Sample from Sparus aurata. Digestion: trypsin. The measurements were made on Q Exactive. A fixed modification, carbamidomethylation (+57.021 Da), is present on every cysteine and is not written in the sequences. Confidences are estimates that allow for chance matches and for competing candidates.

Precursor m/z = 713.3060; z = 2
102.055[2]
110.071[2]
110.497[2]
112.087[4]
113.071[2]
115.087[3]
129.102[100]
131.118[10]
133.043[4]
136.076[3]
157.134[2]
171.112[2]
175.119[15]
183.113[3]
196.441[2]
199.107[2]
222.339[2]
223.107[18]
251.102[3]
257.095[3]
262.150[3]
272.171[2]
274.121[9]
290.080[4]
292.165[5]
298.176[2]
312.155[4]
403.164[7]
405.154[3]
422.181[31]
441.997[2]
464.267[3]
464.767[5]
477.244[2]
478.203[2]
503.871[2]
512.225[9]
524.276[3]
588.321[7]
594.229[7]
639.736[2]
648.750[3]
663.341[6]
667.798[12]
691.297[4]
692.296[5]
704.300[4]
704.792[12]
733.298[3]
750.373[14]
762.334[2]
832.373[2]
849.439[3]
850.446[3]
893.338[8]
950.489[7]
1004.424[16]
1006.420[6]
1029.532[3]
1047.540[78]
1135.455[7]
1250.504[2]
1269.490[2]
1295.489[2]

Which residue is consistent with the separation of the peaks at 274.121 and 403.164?
The spacing comes out at 129.043. That corresponds to glutamate (E), residue mass 129.043.

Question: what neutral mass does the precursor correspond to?
1424.597 Da, obtained as 2 × (m/z − 1.00728).

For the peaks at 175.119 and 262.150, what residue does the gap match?
A difference of 87.031 is observed; it matches serine (S), residue mass 87.032.

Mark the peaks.
102.06 -> Imm-E; 112.09 -> Imm-R-NH3; 133.04 -> Imm-C(cam); 175.12 -> y1; 262.15 -> y2; 274.12 -> b2; 403.16 -> b3; 405.15 -> y3-NH3; 422.18 -> y3; 512.23 -> y8++; 594.23 -> y5; 704.30 -> p-H2O++; 704.79 -> p-NH3++; 733.30 -> y6-NH3; 832.37 -> b6; 893.34 -> y7-NH3; 1004.42 -> b8; 1006.42 -> y8-NH3; 1135.46 -> y9-NH3; 1295.49 -> y10-NH3

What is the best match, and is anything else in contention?
LCELCRGDCSR [0.99]
Further peaks fit a co-eluting peptide: SYKPTVSSVSQSR/2 at m/z 713.37, with 251.10 -> b2; 477.24 -> y4; 663.34 -> y6; 750.37 -> y7; 849.44 -> y8; 950.49 -> y9; 1047.54 -> y10